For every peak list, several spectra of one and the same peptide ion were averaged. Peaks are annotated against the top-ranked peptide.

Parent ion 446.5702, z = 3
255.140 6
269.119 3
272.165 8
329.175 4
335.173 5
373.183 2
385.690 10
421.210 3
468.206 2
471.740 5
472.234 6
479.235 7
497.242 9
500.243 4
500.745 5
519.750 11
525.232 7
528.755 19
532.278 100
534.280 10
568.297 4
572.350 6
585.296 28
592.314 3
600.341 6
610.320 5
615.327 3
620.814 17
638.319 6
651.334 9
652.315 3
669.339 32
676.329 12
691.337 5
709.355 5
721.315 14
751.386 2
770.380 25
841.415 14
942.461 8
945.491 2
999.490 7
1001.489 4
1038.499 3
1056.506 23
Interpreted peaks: {"y2 +PR": 272.165, "y4 +PY": 532.278, "y5^2 +H": 335.173, "y6 +T": 770.380, "y6^2": 385.690, "y7 +A": 841.415, "y7^2": 421.210, "y8 +T": 942.461, "y8^2": 471.740, "y9 +G": 999.490, "y9^2": 500.243, "y10 +G": 1056.506, "y10^2": 528.755, "y11^2 +L": 585.296, "y12^2 +A": 620.814, "b7": 568.297, "b8 +T": 669.339, "y2-NH3": 255.140, "y5-NH3": 652.315, "y10-H2O": 1038.499, "y10-H2O^2": 519.750, "b8-H2O": 651.334, "internal-LGGT": 329.175, "y8^2 iso1": 472.234, "y9^2 iso1": 500.745}
Peptide: PALGGTATHPYPR
Posterior probability: 99%
Modifications: none; Chemical formula: C60H92N18O17; Calculated monoisotopic mass: 1336.6888 Da; Intensity explained: 76%

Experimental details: The sample was taken from Zea mays. Peptides were fragmented with CID.